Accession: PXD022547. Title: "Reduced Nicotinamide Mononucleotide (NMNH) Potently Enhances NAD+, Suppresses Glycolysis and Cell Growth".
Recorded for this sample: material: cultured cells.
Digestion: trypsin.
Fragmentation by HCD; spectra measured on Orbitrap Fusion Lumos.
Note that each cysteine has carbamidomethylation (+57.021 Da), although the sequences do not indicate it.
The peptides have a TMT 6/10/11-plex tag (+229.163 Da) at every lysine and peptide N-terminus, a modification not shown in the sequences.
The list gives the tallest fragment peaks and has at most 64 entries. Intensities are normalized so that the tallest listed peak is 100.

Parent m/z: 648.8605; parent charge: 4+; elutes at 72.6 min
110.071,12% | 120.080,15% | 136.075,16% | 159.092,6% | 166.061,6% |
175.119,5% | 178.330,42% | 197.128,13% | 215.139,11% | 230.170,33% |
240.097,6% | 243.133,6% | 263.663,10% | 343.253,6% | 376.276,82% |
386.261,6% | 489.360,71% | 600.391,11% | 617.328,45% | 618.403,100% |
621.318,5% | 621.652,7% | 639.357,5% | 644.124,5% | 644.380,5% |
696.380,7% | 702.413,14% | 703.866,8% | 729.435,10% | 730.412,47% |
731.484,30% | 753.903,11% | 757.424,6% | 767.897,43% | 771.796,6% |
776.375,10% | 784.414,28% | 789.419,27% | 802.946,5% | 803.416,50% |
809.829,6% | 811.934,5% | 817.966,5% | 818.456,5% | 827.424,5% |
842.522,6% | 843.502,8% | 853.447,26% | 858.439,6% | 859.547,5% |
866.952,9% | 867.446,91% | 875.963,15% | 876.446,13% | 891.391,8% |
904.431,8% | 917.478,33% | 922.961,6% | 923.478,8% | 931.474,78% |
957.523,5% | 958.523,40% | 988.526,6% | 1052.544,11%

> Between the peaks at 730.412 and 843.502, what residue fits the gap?
A gap of 113.090 fits leucine or isoleucine (L/I), residue mass 113.084.

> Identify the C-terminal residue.
K = lysine.

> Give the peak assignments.
136.075 [immonium Y], 215.139 [int. IE-CO], 230.170 [cleaved tag], 243.133 [int. IE], 343.253 [b1], 376.276 [y1], 489.360 [y2], 600.391 [y3-H2O], 617.328 [b4], 618.403 [y3], 702.413 [a5], 703.866 [b10++], 730.412 [b5], 731.484 [y4], 767.897 [b11++], 803.416 [b12++], 842.522 [y5-NH3], 843.502 [b6], 858.439 [b13-H2O++], 859.547 [y5], 866.952 [y12-NH3++], 867.446 [b13++], 922.961 [b14-NH3++], 931.474 [b14++], 958.523 [b7], 1052.544 [b16++]

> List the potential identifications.
LGCGLLDYREQAQQIELK
Chance of being right: 99%
Alternative assignments: none

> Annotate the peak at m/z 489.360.
The peak at m/z 489.360 belongs to y2, i.e. the last 2 residues (LK), charge 1+.

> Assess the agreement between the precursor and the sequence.
m/z (calc) = 648.8610; error = -0.7 ppm.